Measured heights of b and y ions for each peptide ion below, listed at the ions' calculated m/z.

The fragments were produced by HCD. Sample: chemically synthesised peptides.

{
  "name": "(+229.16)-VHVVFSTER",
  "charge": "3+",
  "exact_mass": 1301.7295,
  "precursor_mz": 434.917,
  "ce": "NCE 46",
  "peaks": [[175.119,27,"y1"],[233.652,13,"b2 2+"],[304.162,3,"y2"],[329.239,100,"b1"],[405.209,4,"y3"],[466.298,77,"b2"],[492.241,11,"y4"],[565.366,5,"b3"],[639.310,13,"y5"],[738.378,4,"y6"]]
}

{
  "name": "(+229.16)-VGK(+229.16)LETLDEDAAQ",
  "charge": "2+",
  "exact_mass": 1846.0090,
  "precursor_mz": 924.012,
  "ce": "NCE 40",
  "peaks": [[147.076,58,"y1"],[218.114,24,"y2"],[289.151,1,"y3"],[329.239,28,"b1"],[386.260,9,"b2"],[543.850,36,"b6 2+"],[600.392,16,"b7 2+"],[657.905,87,"b8 2+"],[722.427,17,"b9 2+"],[743.518,13,"b3"],[779.940,100,"b10 2+"],[815.459,8,"b11 2+"],[850.977,1,"b12 2+"],[856.602,5,"b4"],[985.645,9,"b5"],[1086.692,5,"b6"],[1199.776,1,"b7"],[1314.803,6,"b8"],[1558.873,3,"b10"]]
}

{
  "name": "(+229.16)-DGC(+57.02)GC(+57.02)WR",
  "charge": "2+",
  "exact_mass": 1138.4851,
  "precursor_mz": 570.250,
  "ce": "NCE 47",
  "peaks": [[175.119,100,"y1"],[345.197,52,"b1"],[361.198,15,"y2"],[402.219,21,"b2"],[521.229,4,"y3"],[562.249,47,"b3"],[578.250,13,"y4"],[619.271,53,"b4"],[738.281,4,"y5"],[779.301,25,"b5"],[795.302,75,"y6"]]
}